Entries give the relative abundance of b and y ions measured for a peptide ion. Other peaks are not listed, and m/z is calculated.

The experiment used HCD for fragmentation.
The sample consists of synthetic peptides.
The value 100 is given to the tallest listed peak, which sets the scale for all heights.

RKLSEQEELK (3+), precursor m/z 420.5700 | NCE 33
143.105 2 b2²⁺
147.113 100 y1
199.647 7 b3²⁺
243.163 8 b4²⁺
260.197 69 y2
285.203 23 b2
307.685 7 b5²⁺
371.714 12 b6²⁺
389.239 14 y3
398.287 18 b3
436.235 21 b7²⁺
485.319 15 b4
500.757 19 b8²⁺
518.282 30 y4
557.299 3 b9²⁺
614.362 34 b5
646.341 19 y5
742.421 12 b6
775.383 8 y6
862.415 7 y7
871.463 16 b7
1000.506 18 b8

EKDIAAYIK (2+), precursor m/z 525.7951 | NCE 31
147.113 76 y1
258.145 7 b2
260.197 39 y2
373.172 11 b3
423.260 17 y3
461.274 28 y8²⁺
486.256 4 b4
494.297 30 y4
565.334 68 y5
628.330 5 b6
678.419 32 y6
791.393 7 b7
793.445 100 y7
904.477 5 b8

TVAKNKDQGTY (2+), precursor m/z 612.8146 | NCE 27
182.081 20 y1
201.123 77 b2
272.160 15 b3
283.129 13 y2
340.150 4 y3
400.255 7 b4
443.243 9 b8²⁺
468.209 11 y4
477.238 11 y8²⁺
512.757 100 y9²⁺
522.278 32 b10²⁺
562.291 15 y10²⁺
642.393 7 b6
711.331 10 y6
757.420 17 b7
825.374 46 y7
885.479 8 b8
942.500 10 b9
953.469 25 y8
1024.506 71 y9

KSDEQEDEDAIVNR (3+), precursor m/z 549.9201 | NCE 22
175.119 2 y1
194.619 1 y3²⁺
251.161 11 y4²⁺
286.679 5 y5²⁺
289.162 14 y2
294.635 1 b5²⁺
331.161 2 b3
344.193 3 y6²⁺
359.156 2 b6²⁺
388.230 100 y3
408.714 1 y7²⁺
416.670 6 b7²⁺
460.204 5 b4
481.191 7 b8²⁺
501.314 49 y4
538.704 28 b9²⁺
572.352 23 y5
574.223 23 b10²⁺
588.262 9 b5
630.765 6 b11²⁺
680.299 1 b12²⁺
687.378 22 y6
717.305 11 b6
816.421 5 y7
832.332 13 b7
931.448 2 y8
961.375 8 b8
1076.401 17 b9
1147.439 35 b10
1260.523 3 b11

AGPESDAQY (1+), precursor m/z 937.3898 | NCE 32
129.066 2 b2
182.081 3 y1
226.119 45 b3
310.140 30 y2
355.161 56 b4
381.177 19 y3
442.193 22 b5
496.204 3 y4
557.220 67 b6
583.236 23 y5
628.257 100 b7
756.316 28 b8
809.331 46 y7
866.353 5 y8

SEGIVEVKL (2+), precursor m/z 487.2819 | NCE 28
132.102 6 y1
217.082 87 b2
260.197 38 y2
274.103 52 b3
294.192 2 y5²⁺
359.265 26 y3
387.187 15 b4
421.735 1 b8²⁺
443.766 1 y8²⁺
486.256 4 b5
488.308 23 y4
587.376 65 y5
615.298 4 b6
700.460 8 y6
714.367 2 b7
757.482 100 y7
886.524 2 y8

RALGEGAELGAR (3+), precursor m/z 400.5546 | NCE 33
175.119 29 y1
208.634 4 y4²⁺
228.146 5 b2
246.156 6 y2
264.150 5 b5²⁺
292.661 3 b6²⁺
303.178 100 y3
341.230 12 b3
398.251 30 b4
416.262 77 y4
527.294 48 b5
545.304 46 y5
584.315 82 b6
616.341 6 y6
655.352 32 b7
673.363 9 y7
784.395 30 b8

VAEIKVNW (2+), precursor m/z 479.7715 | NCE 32
171.113 100 b2
205.097 22 y1
300.155 35 b3
319.140 21 y2
413.239 10 b4
418.208 12 y3
541.334 51 b5
546.303 58 y4
640.403 9 b6
659.388 53 y5
754.446 14 b7
788.430 61 y6
859.467 65 y7

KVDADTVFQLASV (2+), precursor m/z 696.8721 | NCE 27
118.086 10 y1
205.118 100 y2
228.171 3 b2
276.155 10 y3
343.198 4 b3
365.193 4 b7²⁺
389.239 10 y4
414.235 5 b4
438.727 27 b8²⁺
502.756 68 b9²⁺
517.298 7 y5
529.262 9 b5
559.298 70 b10²⁺
594.817 18 b11²⁺
630.309 8 b6
638.333 13 b12²⁺
664.366 5 y6
729.378 56 b7
876.446 23 b8
1004.505 71 b9
1117.589 28 b10
1188.626 31 b11
1275.658 2 b12

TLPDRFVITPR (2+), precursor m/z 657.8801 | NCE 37
175.119 100 y1
215.139 12 b2
272.172 10 y2
444.774 42 y7²⁺
486.303 6 y4
550.814 23 y9²⁺
585.372 8 y5
732.440 17 y6
829.457 16 b7
942.541 12 b8
1043.588 8 b9